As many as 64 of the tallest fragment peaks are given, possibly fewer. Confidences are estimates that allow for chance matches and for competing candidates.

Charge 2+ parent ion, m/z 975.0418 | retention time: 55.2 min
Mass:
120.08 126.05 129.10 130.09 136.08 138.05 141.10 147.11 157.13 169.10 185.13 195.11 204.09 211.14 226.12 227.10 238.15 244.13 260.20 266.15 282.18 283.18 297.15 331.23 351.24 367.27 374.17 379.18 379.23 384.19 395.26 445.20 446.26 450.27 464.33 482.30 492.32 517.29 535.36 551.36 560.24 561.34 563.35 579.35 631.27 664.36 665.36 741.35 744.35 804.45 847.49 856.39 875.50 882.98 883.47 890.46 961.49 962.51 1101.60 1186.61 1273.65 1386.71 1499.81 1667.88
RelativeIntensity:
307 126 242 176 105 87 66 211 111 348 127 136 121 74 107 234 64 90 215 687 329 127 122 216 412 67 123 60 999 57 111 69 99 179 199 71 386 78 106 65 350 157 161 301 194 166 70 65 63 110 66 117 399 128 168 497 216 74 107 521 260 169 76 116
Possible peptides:
  ALPPAILSPQAPEFADALK, almost certain
PTMs: none | Molecular formula: C91H145N21O26 | Calculated mass: 1948.0670 Da | Precursor mass error: +1.1 ppm | Share of listed intensity explained: 81% | Backbone bonds with an ion: 15 of 18 | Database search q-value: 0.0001 | From protein: Laccase abr2 (abr2, E9RBR0) | Location: 439-457 | Observed mass: 1948.069 Da | Stretches of unproven order: A1-L2, P9-Q10, P12-E13
Peaks accounted for: immonium F at 120.08 | y1-H2O at 129.10 | y1-NH3 at 130.09 | int(PA-CO) at 141.10 | y1 at 147.11 | a2 at 157.13 | int(PA) at 169.10 | b2 at 185.13 | int(PP) at 195.11 | int(LP) at 211.14 | int(PQ) at 226.12 | int(PE) at 227.10 | y2 at 260.20 | int(PPA) at 266.15 | b3 at 282.18 | int(PQA) at 297.15 | y3 at 331.23 | a4 at 351.24 | int(PEF) at 374.17 | b4 at 379.23 | int(SPQA) at 384.19 | int(PAIL) at 395.26 | int(APEF) at 445.20 | y4 at 446.26 | b5 at 450.27 | int(PAILS) at 482.30 | int(PPAIL) at 492.32 | y5 at 517.29 | a6 at 535.36 | int(PEFAD) at 560.24 | b6 at 563.35 | int(PPAILS) at 579.35 | int(PEFADA) at 631.27 | y6 at 664.36 | y17^2+ at 882.98 | y17^2+ isotope at 883.47 | y8 at 890.46 | y9 at 961.49 | y11 at 1186.61 | y12 at 1273.65 | y13 at 1386.71 | y14 at 1499.81 | y16 at 1667.88

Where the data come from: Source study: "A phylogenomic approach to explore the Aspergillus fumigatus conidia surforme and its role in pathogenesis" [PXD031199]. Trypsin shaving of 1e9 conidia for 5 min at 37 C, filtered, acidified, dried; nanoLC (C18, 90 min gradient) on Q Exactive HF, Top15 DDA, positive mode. Sample details: material: conidial surface peptides (trypsin shaving); medium: potato dextrose agar. Peptides were produced with trypsin as the protease. For these measurements the instrument was Q Exactive HF.